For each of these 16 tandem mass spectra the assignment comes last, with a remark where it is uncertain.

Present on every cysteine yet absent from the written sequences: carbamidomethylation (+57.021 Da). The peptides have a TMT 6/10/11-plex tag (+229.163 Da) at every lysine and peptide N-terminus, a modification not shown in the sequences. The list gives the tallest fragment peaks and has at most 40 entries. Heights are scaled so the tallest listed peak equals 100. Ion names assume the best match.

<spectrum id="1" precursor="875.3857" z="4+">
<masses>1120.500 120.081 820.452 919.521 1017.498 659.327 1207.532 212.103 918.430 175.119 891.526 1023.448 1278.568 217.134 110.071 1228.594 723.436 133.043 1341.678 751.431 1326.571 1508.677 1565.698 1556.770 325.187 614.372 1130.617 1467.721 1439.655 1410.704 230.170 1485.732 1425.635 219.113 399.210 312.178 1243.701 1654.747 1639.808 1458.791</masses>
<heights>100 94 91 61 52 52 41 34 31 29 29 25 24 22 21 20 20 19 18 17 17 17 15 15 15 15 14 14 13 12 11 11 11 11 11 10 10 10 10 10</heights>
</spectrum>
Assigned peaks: y9 = 1120.500; immonium F = 120.081; b7-H3PO4 = 1017.498; y5 = 659.327; y10 = 1207.532; PN internal = 212.103; b6-H3PO4 = 918.430; y1 = 175.119; y8 = 1023.448; y11 = 1278.568; immonium H = 110.071; b9-H3PO4 = 1228.594; immonium C(cam) = 133.043; b10-H3PO4 = 1341.678; b5-H3PO4 = 751.431; b9 = 1326.571; b11-H2O = 1508.677; b12-H2O = 1565.698; b13-H3PO4 = 1556.770; PNI internal = 325.187; b4-H3PO4 = 614.372; b10 = 1439.655; intact tag = 230.170; b12-H3PO4 = 1485.732; y12 = 1425.635; AF internal = 219.113; y3 = 399.210; y2 = 312.178; b13 = 1654.747
Shortlist:
  T[+79.9663]LSTHS[+79.9663]VPNISGATCSAFASPFGCPYSHR, low
  TLS[+79.9663]THS[+79.9663]VPNISGATCSAFASPFGCPYSHR, very low
  TLST[+79.9663]HS[+79.9663]VPNISGATCSAFASPFGCPYSHR, very low
Protein: Protein ITPRID2 (ITPRID2, P28290)
Measured neutral mass: 3497.514 Da

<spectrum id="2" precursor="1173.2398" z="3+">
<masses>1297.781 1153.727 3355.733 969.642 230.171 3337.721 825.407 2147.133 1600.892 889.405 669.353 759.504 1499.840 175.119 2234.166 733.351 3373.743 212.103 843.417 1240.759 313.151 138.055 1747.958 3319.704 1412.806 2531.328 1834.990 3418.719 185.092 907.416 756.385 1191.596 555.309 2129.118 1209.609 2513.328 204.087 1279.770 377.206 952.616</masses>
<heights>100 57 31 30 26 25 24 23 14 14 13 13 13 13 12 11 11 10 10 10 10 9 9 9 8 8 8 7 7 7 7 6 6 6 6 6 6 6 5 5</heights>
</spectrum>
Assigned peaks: y11 = 1297.781; y9 = 1153.727; y7 = 969.642; intact tag = 230.171; y19 = 2147.133; y14 = 1600.892; b6-H2O = 889.405; b4-CH4SO = 669.353; y5 = 759.504; y13 = 1499.840; y1 = 175.119; b4 = 733.351; PN internal = 212.103; b6-CH4SO = 843.417; y10 = 1240.759; PNT internal = 313.151; y15 = 1747.958; y12 = 1412.806; y16 = 1834.990; SP internal = 185.092; b6 = 907.416; b5-CH4SO = 756.385; b3-CH4SO = 555.309; y19-H2O = 2129.118; y23-H3PO4 = 2513.328; y11-H2O = 1279.770; b1 = 377.206; y7-NH3 = 952.616
Shortlist:
  M[+15.9949]QNNSSPSIS[+79.9663]PNTSFTSDGSPSPLGGIKR, very low
  M[+15.9949]QNNSSPS[+79.9663]ISPNTSFTSDGSPSPLGGIKR, very low
  M[+15.9949]QNNSS[+79.9663]PSISPNTSFTSDGSPSPLGGIKR, very low
Protein: 5'-3' exoribonuclease 2 (XRN2, Q9H0D6)
Measured neutral mass: 3516.698 Da

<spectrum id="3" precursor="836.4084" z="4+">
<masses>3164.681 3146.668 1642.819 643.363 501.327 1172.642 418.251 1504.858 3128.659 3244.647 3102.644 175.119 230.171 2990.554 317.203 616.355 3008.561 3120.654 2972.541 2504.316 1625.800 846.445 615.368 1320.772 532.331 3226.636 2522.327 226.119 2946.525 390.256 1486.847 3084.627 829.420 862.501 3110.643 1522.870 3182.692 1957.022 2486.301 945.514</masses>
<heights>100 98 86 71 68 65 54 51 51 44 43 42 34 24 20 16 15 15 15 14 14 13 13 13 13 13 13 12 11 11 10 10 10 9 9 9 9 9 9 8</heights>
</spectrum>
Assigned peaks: y15 = 1642.819; b4 = 643.363; y4 = 501.327; y10 = 1172.642; b2 = 418.251; y1 = 175.119; intact tag = 230.171; b1 = 317.203; y5 = 616.355; y15-NH3 = 1625.800; y7 = 846.445; a4 = 615.368; b9-H3PO4 = 1320.772; PQ internal = 226.119; a2 = 390.256; y7-NH3 = 829.420; y8 = 945.514
Shortlist:
  STPQPPS[+79.9663]GKTT[+79.9663]PNSGDVQVTEDAVRR, low
  STPQPPSGKT[+79.9663]T[+79.9663]PNSGDVQVTEDAVRR, very low
  STPQPPS[+79.9663]GKT[+79.9663]TPNSGDVQVTEDAVRR, very low
Protein: General transcription factor IIF subunit 1 (GTF2F1, P35269)
Measured neutral mass: 3341.604 Da

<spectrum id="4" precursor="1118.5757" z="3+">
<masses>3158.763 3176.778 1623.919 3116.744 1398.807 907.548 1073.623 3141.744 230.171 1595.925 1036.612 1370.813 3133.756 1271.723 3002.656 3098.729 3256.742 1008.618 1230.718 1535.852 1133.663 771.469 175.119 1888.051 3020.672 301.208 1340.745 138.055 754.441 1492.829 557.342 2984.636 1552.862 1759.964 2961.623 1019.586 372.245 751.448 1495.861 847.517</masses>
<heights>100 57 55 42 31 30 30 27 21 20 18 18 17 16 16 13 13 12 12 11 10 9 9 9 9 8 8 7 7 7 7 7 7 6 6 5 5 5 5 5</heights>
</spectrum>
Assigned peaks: b15 = 1623.919; b13 = 1398.807; y8 = 907.548; y10-H3PO4 = 1073.623; intact tag = 230.171; a15 = 1595.925; b9 = 1036.612; a13 = 1370.813; y12-H3PO4 = 1271.723; a9 = 1008.618; b11 = 1230.718; b10 = 1133.663; b6 = 771.469; y1 = 175.119; b1 = 301.208; b6-NH3 = 754.441; y5 = 557.342; b9-NH3 = 1019.586; b2 = 372.245; b14 = 1495.861
Shortlist:
  AATAARPPAPPPAPQPPS[+79.9663]PTPS[+79.9663]PPRPTLAR, moderate
  AATAARPPAPPPAPQPPSPT[+79.9663]PS[+79.9663]PPRPTLAR, very low
  AATAARPPAPPPAPQPPS[+79.9663]PT[+79.9663]PSPPRPTLAR, very low
Protein: Proline-rich AKT1 substrate 1 (AKT1S1, Q96B36)
Measured neutral mass: 3352.705 Da

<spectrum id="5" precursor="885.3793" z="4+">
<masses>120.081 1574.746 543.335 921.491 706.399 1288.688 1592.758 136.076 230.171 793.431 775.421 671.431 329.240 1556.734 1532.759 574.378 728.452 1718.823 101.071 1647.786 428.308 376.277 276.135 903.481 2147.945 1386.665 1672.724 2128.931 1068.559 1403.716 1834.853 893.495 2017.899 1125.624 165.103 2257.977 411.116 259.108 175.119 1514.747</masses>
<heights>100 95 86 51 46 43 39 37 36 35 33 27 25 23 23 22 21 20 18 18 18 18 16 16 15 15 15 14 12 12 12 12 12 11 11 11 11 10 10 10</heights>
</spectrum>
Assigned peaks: immonium F = 120.081; b3 = 543.335; b6 = 921.491; b4 = 706.399; y10-H3PO4 = 1288.688; immonium Y = 136.076; intact tag = 230.171; b5 = 793.431; b5-H2O = 775.421; y4 = 671.431; b1 = 329.240; y12-H3PO4 = 1532.759; y3 = 574.378; y5 = 728.452; y14-H3PO4 = 1718.823; immonium Q = 101.071; y13-H3PO4 = 1647.786; b2 = 428.308; y1 = 376.277; QF internal = 276.135; b6-H2O = 903.481; y10 = 1386.665; b7 = 1068.559; y11-H3PO4 = 1403.716; a6 = 893.495; y9-H3PO4 = 1125.624
Shortlist:
  VVDYSQFQES[+79.9663]DDADEDYGRDS[+79.9663]GPPTK, very high
PTMs: phosphorylation on S10 and phosphorylation on S21
Precursor error: -0.6 ppm
Protein: Nuclear ubiquitous casein and cyclin-dependent kinase substrate 1 (NUCKS1, Q9H1E3)
Measured neutral mass: 3537.488 Da

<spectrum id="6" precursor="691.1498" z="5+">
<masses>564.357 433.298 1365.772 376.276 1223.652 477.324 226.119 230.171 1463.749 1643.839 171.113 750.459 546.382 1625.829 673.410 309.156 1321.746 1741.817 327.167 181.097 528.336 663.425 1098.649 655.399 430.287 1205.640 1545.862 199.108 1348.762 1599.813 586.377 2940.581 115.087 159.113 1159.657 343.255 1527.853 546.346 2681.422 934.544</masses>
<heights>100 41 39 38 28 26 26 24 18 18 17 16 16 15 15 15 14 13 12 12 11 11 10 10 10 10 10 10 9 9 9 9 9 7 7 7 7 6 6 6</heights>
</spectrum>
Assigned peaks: y3 = 564.357; y1 = 376.276; y9 = 1223.652; y2 = 477.324; PQ internal = 226.119; intact tag = 230.171; b12-H3PO4 = 1463.749; LG internal = 171.113; y5 = 750.459; b5 = 673.410; TPQ-H2O internal = 309.156; b14-H2O = 1741.817; TPQ internal = 327.167; PT-H2O internal = 181.097; y4 = 663.425; b9-H3PO4 = 1098.649; b5-H2O = 655.399; b2 = 430.287; y9-H2O = 1205.640; PT internal = 199.108; b4 = 586.377; y9-CH4SO = 1159.657; b1 = 343.255; y3-H2O = 546.346; y7-CH4SO = 934.544
Shortlist:
  LSVGSVT[+79.9663]SRPST[+79.9663]PTLGTPTPQTM[+15.9949]SVSTK, very low
  LSVGSVTS[+79.9663]RPST[+79.9663]PTLGTPTPQTM[+15.9949]SVSTK, very low
  LSVGSVT[+79.9663]SRPS[+79.9663]TPTLGTPTPQTM[+15.9949]SVSTK, very low
  LSVGSVTSRPS[+79.9663]T[+79.9663]PTLGTPTPQTM[+15.9949]SVSTK, very low
Measured neutral mass: 3450.713 Da

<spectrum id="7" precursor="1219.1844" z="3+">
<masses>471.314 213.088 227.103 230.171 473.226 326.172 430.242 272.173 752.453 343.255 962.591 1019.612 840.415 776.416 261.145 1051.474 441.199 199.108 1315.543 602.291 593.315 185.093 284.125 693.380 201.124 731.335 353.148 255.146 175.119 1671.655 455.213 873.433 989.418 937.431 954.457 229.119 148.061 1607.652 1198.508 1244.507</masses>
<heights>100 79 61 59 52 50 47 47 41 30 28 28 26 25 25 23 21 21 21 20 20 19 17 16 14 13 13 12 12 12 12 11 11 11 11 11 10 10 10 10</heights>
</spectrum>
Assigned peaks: b2 = 471.314; intact tag = 230.171; y4 = 430.242; y2 = 272.173; b5 = 752.453; b1 = 343.255; b7 = 962.591; b8 = 1019.612; y13-H3PO4 = 1315.543; y6 = 602.291; GPE internal = 284.125; y7 = 731.335; y2-NH3 = 255.146; y1 = 175.119; y9 = 989.418; y12-H3PO4 = 1244.507
Shortlist:
  LQPPSPLGPEGS[+79.9663]VEESEAEAS[+79.9663]GEEEEGDGTPR, low
  LQPPSPLGPEGSVEES[+79.9663]EAEAS[+79.9663]GEEEEGDGTPR, very low
Protein: Helicase SRCAP (SRCAP, Q6ZRS2)
Measured neutral mass: 3654.531 Da

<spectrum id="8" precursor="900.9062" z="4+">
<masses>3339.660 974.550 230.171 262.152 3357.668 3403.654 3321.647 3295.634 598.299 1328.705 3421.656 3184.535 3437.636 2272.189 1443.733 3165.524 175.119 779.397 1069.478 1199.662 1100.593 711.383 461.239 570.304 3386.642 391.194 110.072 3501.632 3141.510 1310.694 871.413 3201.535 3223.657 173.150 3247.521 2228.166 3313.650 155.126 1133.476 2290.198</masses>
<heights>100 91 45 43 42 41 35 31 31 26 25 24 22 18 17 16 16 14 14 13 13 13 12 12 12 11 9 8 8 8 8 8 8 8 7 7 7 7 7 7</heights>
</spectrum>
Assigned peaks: y6 = 974.550; intact tag = 230.171; y2 = 262.152; b3 = 598.299; y10-H3PO4 = 1328.705; y11-H3PO4 = 1443.733; y1 = 175.119; b7-CH4SO = 1069.478; y9-H3PO4 = 1199.662; y8-H3PO4 = 1100.593; b4 = 711.383; b2 = 461.239; a3 = 570.304; y3 = 391.194; immonium H = 110.072; b5 = 871.413; b7 = 1133.476
Shortlist:
  CAHLCM[+15.9949]DS[+79.9663]VKTSDDEVGS[+79.9663]PKEESR, low
  CAHLCM[+15.9949]DSVKTS[+79.9663]DDEVGS[+79.9663]PKEESR, very low
  CAHLCM[+15.9949]DSVKT[+79.9663]SDDEVGS[+79.9663]PKEESR, very low
Protein: Aftiphilin (AFTPH, Q6ULP2)
Measured neutral mass: 3599.596 Da

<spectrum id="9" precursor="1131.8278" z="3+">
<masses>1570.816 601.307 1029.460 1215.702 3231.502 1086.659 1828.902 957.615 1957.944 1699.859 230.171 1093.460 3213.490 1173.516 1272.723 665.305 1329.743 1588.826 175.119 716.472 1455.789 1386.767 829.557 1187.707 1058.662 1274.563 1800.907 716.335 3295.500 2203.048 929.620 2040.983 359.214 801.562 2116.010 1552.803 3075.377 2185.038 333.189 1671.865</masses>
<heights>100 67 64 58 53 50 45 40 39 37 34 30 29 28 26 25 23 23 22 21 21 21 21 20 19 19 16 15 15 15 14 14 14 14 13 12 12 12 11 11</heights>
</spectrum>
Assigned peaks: b11-H2O = 1570.816; y6-CH4SO = 601.307; y10-CH4SO = 1029.460; b6 = 1215.702; b5 = 1086.659; b13-H2O = 1828.902; b4 = 957.615; b14-H2O = 1957.944; b12-H2O = 1699.859; intact tag = 230.171; y10 = 1093.460; b7 = 1272.723; y6 = 665.305; b8 = 1329.743; b11 = 1588.826; y1 = 175.119; b2 = 716.472; b10-H2O = 1455.789; b9 = 1386.767; b3 = 829.557; a6 = 1187.707; a5 = 1058.662; y7-CH4SO = 716.335; b17-H3PO4 = 2203.048; a4 = 929.620; b1 = 359.214; a3 = 801.562; b16-H2O = 2116.010; y3 = 333.189
Shortlist:
  EKLQEEGGGSDEEETGS[+79.9663]PSEDGM[+15.9949]QSAR, high
  EKLQEEGGGSDEEET[+79.9663]GSPSEDGM[+15.9949]QSAR, very low
PTMs: phosphorylation on S17 and oxidation on M23
Precursor error: +0.3 ppm
Protein: Periodic tryptophan protein 1 homolog (PWP1, Q13610)
Measured neutral mass: 3392.462 Da

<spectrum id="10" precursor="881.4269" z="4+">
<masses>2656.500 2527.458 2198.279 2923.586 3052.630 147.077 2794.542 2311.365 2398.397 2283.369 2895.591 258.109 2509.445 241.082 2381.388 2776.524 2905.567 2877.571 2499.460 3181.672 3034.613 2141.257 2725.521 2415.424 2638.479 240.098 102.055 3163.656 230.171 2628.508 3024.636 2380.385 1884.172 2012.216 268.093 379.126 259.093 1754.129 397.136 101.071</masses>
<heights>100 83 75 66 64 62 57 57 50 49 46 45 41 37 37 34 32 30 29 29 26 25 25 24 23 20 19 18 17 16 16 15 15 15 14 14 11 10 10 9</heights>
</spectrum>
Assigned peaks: no assignments
Shortlist: unknown
Measured neutral mass: 3521.678 Da

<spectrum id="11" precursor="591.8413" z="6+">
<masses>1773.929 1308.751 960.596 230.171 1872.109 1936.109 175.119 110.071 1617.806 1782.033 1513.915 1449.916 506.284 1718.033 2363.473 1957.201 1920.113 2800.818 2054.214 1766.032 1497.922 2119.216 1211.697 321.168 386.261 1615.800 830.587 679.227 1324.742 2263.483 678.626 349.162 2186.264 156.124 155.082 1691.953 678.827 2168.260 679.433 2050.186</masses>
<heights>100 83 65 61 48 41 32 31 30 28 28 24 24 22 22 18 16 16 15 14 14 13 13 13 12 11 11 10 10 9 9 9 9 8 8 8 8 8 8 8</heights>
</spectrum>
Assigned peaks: no assignments
Shortlist: unidentified
Measured neutral mass: 3545.004 Da

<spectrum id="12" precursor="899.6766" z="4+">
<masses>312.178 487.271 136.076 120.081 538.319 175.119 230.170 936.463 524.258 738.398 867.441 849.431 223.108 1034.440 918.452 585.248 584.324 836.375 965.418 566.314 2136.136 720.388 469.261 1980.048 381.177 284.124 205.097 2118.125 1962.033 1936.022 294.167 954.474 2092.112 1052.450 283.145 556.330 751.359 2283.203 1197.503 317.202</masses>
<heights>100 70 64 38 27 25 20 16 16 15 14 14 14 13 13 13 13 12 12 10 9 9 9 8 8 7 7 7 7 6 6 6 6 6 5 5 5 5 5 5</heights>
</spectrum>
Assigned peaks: y2 = 312.178; b3-H3PO4 = 487.271; immonium Y = 136.076; immonium F = 120.081; y1 = 175.119; intact tag = 230.170; y4 = 524.258; b6-H3PO4 = 738.398; b7-H3PO4 = 867.441; b8-H2O = 1034.440; b3 = 585.248; b4-H3PO4 = 584.324; b6 = 836.375; b7 = 965.418; y18-H3PO4 = 2136.136; y16-H3PO4 = 1980.048; PPGE internal = 381.177; PGE internal = 284.124; FG internal = 205.097; y2-H2O = 294.167; b8-H3PO4 = 954.474; b8 = 1052.450; y19-H3PO4 = 2283.203; b9-H2O = 1197.503; b1 = 317.202
Shortlist:
  SST[+79.9663]PPGESYFGVSSLQLKGQSQTS[+79.9663]PDHR, very low
  SS[+79.9663]TPPGESYFGVSSLQLKGQSQTS[+79.9663]PDHR, very low
  SST[+79.9663]PPGESYFGVSSLQLKGQS[+79.9663]QTSPDHR, very low
  SST[+79.9663]PPGESYFGVSSLQLKGQSQT[+79.9663]SPDHR, very low
Measured neutral mass: 3594.677 Da

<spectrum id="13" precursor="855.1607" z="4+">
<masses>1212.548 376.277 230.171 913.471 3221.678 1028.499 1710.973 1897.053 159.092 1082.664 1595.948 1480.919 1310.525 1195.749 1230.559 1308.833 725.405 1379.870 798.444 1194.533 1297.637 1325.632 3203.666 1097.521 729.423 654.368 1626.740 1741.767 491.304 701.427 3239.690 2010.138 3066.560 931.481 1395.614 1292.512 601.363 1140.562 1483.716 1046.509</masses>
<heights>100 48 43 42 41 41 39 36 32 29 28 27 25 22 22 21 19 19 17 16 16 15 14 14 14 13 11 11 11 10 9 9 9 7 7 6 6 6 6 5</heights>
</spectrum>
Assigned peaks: y1 = 376.277; intact tag = 230.171; b7-H3PO4 = 913.471; b8-H3PO4 = 1028.499; y11 = 1710.973; y12 = 1897.053; immonium W = 159.092; y5 = 1082.664; y10 = 1595.948; y9 = 1480.919; b10-H3PO4 = 1310.525; y6 = 1195.749; y7 = 1308.833; y4 = 725.405; y8 = 1379.870; b6-H3PO4 = 798.444; b5 = 729.423; y3 = 654.368; y2 = 491.304; a5 = 701.427; y13 = 2010.138; b4 = 601.363
Shortlist:
  RGTGQS[+79.9663]DDS[+79.9663]DIWDDTALIKAYDK, moderate
  RGTGQSDDS[+79.9663]DIWDDT[+79.9663]ALIKAYDK, very low
Protein: Survival motor neuron protein (SMN1, Q16637)
Measured neutral mass: 3416.614 Da

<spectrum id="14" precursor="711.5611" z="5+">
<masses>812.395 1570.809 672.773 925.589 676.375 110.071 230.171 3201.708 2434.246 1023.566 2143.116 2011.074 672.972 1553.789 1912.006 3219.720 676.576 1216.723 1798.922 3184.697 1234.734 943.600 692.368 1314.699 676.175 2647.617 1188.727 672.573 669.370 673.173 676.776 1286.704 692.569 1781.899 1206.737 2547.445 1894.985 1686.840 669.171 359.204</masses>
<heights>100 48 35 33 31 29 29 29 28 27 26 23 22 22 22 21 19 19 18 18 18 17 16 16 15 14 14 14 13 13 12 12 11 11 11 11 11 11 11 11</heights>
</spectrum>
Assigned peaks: y6 = 812.395; y11 = 1570.809; immonium H = 110.071; intact tag = 230.171; b5-H3PO4 = 1023.566; y15 = 2011.074; y11-NH3 = 1553.789; y14 = 1912.006; y13 = 1798.922; b8-H3PO4 = 1314.699; y13-NH3 = 1781.899; y14-NH3 = 1894.985; y3 = 359.204
Shortlist:
  IS[+79.9663]SKS[+79.9663]PGHMVILDQTKGDHCRPSR, low
  ISS[+79.9663]KS[+79.9663]PGHMVILDQTKGDHCRPSR, very low
  IS[+79.9663]S[+79.9663]KSPGHMVILDQTKGDHCRPSR, very low
Protein: SAFB-like transcription modulator (SLTM, Q9NWH9)
Measured neutral mass: 3552.769 Da

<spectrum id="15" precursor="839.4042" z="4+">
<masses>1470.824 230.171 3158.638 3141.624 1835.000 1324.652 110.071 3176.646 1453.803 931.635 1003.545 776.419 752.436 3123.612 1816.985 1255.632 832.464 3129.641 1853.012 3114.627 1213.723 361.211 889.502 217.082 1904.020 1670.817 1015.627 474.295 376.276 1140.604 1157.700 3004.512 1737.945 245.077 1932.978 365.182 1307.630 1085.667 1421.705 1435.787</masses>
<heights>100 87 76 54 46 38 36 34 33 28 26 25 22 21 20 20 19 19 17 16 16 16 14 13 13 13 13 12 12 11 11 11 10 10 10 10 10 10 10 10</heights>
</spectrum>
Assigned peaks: y11 = 1470.824; intact tag = 230.171; y15-H3PO4 = 1835.000; b10-H3PO4 = 1324.652; immonium H = 110.071; y11-NH3 = 1453.803; b7 = 1003.545; b5 = 776.419; y5 = 752.436; b9 = 1255.632; b1 = 361.211; b6 = 889.502; DT internal = 217.082; b2 = 474.295; y1 = 376.276; b8 = 1140.604; y14-H3PO4 = 1737.945; y15 = 1932.978; b11-H3PO4 = 1421.705
Shortlist:
  MITNSLNHDS[+79.9663]PPST[+79.9663]PPRRPDTSTSK, moderate
  MITNSLNHDS[+79.9663]PPS[+79.9663]TPPRRPDTSTSK, very low
Protein: Uncharacterized protein C19orf47 (C19orf47, Q8N9M1)
Measured neutral mass: 3353.588 Da

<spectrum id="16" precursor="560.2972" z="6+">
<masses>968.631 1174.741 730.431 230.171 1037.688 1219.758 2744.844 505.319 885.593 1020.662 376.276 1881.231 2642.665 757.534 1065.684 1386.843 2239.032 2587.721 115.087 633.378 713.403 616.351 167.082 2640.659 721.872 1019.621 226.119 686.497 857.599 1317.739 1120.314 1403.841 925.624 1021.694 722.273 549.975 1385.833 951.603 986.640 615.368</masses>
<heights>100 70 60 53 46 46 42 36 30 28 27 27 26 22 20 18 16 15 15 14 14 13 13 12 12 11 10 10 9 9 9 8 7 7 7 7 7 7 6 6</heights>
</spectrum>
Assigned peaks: b5-H3PO4 = 968.631; y4 = 730.431; intact tag = 230.171; b8-H3PO4 = 1219.758; y2 = 505.319; b4 = 885.593; y1 = 376.276; b3 = 757.534; b6-H3PO4 = 1065.684; y3 = 633.378; y4-NH3 = 713.403; y3-NH3 = 616.351; PQ internal = 226.119; b2 = 686.497; a4 = 857.599; b8 = 1317.739; b10-H3PO4 = 1403.841; y3-H2O = 615.368
Shortlist:
  VKAQT[+79.9663]PPGPSLSGSKS[+79.9663]PCPQEK, low
  VKAQT[+79.9663]PPGPSLS[+79.9663]GSKSPCPQEK, very low
  VKAQT[+79.9663]PPGPSLSGS[+79.9663]KSPCPQEK, very low
  VKAQTPPGPSLS[+79.9663]GSKS[+79.9663]PCPQEK, very low
Measured neutral mass: 3355.740 Da

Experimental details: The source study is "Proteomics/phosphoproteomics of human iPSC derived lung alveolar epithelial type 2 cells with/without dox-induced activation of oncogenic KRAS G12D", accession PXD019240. The sample comes from Homo sapiens. The peptides come from proteins digested with trypsin. MS instrument: Q Exactive HF-X. Note that fragments of known charge are reported as if singly charged.